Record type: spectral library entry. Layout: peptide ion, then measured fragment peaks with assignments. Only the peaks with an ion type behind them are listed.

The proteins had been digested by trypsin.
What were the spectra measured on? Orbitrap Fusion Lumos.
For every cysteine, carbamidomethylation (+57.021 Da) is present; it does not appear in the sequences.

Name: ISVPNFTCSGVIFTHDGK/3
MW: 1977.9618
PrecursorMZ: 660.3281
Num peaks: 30
173.128 155 a2
183.113 207 b2-H2O
184.108 74 internal PN-CO
201.123 316 b2
204.134 172 y2
212.103 643 internal PN
253.093 104 internal HD
282.182 224 b3-H2O
319.161 235 y3
354.142 89 internal THD
359.172 295 internal PNF
438.211 61 y4-H2O
456.221 478 y4
460.220 118 internal PNFT
501.210 139 internal FTHD
557.269 550 y5
686.325 185 y6-H2O
704.336 999 y6
799.411 96 y7-H2O
817.421 760 y7
916.486 72 y8
973.511 385 y9
1060.547 460 y10
1220.572 324 y11
1303.602 70 y12-H2O
1321.622 608 y12
1468.694 232 y13
1582.730 128 y14
1662.769 200 y15-NH3
1679.790 785 y15
Probability: 99%